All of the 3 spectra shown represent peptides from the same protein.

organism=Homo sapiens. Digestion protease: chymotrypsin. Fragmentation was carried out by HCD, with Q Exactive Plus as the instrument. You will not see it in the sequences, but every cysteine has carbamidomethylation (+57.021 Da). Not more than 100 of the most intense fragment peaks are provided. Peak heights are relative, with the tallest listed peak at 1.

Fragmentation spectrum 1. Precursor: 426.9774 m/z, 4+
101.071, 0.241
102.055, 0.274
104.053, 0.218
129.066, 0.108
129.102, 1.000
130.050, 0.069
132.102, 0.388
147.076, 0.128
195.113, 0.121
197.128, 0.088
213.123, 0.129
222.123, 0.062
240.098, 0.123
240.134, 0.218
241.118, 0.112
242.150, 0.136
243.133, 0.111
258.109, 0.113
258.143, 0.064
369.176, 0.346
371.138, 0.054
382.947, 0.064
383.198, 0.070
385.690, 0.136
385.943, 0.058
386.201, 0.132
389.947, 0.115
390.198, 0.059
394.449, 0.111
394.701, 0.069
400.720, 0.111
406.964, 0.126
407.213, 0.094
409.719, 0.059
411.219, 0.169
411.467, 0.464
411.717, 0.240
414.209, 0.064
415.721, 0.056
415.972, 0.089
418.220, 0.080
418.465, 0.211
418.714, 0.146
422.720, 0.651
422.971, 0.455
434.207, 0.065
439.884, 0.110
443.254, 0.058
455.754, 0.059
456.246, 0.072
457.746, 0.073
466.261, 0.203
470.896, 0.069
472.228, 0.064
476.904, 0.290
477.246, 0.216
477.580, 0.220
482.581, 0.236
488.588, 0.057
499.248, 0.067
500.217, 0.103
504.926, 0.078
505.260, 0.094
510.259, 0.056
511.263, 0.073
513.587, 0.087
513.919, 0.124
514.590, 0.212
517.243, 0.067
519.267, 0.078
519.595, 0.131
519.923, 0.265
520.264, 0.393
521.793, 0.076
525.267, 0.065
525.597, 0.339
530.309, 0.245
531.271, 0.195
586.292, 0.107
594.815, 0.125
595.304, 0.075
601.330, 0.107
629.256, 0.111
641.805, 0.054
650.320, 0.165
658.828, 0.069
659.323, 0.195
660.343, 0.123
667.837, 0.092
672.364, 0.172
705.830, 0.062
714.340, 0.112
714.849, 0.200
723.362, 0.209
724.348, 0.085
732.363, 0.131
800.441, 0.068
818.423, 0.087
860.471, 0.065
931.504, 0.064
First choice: KEQMEKANARMKQL
Confidence in the match: confident, 99%
Assigned peaks: {"101.071": "immonium Q", "102.055": "immonium E", "104.053": "immonium M", "132.102": "y1", "240.134": "b2-H2O", "241.118": "b2-NH3", "242.150": "y2-H2O", "243.133": "y2-NH3", "258.143": "b2", "369.176": "b3-NH3", "386.201": "b3", "414.209": "b7-H2O++", "422.720": "p-NH3++++", "422.971": "p-NH3++++ iso1", "439.884": "b11+++", "457.746": "y8-NH3++", "466.261": "y8++", "482.581": "b12+++", "500.217": "b4-NH3", "517.243": "b4", "521.793": "y9-NH3++", "525.267": "b13+++", "530.309": "y9++", "629.256": "b5-NH3", "650.320": "b11-H2O++", "659.323": "b11++", "660.343": "y11++", "714.849": "b12-NH3++", "723.362": "b12++", "860.471": "y7", "931.504": "y8"}

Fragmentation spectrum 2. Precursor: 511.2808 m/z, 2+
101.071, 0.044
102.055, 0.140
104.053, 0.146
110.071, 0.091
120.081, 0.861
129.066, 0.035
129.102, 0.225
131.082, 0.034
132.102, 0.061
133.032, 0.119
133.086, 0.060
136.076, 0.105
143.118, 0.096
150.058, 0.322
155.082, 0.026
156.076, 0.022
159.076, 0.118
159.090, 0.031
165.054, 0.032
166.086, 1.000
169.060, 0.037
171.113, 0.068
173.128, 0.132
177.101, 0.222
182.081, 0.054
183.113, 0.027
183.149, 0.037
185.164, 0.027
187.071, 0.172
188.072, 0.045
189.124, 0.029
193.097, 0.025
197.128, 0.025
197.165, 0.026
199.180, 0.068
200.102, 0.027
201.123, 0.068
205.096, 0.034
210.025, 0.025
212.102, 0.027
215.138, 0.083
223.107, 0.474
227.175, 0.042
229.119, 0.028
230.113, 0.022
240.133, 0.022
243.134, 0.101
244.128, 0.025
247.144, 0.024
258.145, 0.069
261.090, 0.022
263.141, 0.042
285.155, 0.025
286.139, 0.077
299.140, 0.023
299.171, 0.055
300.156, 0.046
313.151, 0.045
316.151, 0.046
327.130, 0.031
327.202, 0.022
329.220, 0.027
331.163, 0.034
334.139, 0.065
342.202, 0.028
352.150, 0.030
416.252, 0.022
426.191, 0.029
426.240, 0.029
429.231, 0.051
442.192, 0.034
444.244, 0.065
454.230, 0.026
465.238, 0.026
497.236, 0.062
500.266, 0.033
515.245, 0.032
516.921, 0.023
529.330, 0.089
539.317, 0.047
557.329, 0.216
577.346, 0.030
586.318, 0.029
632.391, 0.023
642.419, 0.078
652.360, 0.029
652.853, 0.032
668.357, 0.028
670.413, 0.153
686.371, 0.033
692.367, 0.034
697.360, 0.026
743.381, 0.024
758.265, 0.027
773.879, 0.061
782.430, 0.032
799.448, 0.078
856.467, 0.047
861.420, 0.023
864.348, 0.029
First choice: KSDLLLEGF
Confidence in the match: confident, 99%
Assigned peaks: {"102.055": "immonium E", "120.081": "immonium F", "159.076": "EG-CO internal", "166.086": "y1", "169.060": "EG-H2O internal", "187.071": "EG internal", "199.180": "LL-CO internal", "201.123": "DL-CO internal", "205.096": "y2-H2O", "215.138": "LE-CO internal", "223.107": "y2", "227.175": "LL internal", "229.119": "DL internal", "243.134": "LE internal", "300.156": "LEG internal", "313.151": "b3-H2O", "316.151": "SDL internal", "331.163": "b3", "334.139": "y3-H2O", "342.202": "DLL internal", "352.150": "y3", "416.252": "a4", "429.231": "SDLL internal", "444.244": "b4", "465.238": "y4", "529.330": "a5", "539.317": "b5-H2O", "557.329": "b5", "642.419": "a6", "670.413": "b6", "782.430": "b7-NH3", "799.448": "b7"}

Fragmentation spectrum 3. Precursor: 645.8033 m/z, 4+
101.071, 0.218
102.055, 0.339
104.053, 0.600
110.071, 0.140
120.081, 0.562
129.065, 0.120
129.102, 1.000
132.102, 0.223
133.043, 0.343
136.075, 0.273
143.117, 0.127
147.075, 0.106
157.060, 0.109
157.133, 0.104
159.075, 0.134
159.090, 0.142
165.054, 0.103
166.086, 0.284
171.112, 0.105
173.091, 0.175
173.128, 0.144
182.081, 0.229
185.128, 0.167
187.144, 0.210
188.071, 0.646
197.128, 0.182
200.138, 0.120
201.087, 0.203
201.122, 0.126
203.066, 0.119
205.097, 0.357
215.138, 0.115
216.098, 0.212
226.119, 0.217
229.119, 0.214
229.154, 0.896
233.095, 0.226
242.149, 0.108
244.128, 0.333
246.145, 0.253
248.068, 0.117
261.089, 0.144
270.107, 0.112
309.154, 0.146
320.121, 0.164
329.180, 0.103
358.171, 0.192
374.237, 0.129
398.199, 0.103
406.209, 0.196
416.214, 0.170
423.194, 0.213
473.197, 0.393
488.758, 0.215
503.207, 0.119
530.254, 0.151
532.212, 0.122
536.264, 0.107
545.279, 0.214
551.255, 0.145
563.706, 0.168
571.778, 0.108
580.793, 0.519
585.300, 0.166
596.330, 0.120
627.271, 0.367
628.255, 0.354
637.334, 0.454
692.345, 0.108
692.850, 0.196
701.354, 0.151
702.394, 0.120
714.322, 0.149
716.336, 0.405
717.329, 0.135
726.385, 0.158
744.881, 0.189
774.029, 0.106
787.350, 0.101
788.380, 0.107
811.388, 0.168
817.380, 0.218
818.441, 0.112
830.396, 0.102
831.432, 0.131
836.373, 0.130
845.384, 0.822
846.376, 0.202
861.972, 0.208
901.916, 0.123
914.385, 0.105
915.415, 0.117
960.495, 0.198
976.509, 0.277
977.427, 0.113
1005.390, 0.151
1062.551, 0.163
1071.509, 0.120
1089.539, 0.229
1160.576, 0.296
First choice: MEDRIAECSSQLAEEEEKAKNL
Confidence in the match: confident, 99%
Assigned peaks: {"101.071": "immonium Q", "102.055": "immonium E", "104.053": "immonium M", "132.102": "y1", "133.043": "immonium C(cam)", "229.119": "y2-NH3", "233.095": "a2", "246.145": "y2", "261.089": "b2", "329.180": "SQL internal", "374.237": "y3", "416.214": "SSQL internal", "423.194": "b7++", "503.207": "b8++", "532.212": "b4", "536.264": "y9-H2O++", "545.279": "y9++", "571.778": "y10-H2O++", "580.793": "y10++", "637.334": "y11++", "692.850": "y12-NH3++", "701.354": "y12++", "716.336": "b6", "744.881": "y13++", "774.029": "y20+++", "817.380": "a7", "845.384": "b7", "960.495": "y8", "1089.539": "y9", "1160.576": "y10"}

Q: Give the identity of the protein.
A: Myosin-10 (MYH10, P35580).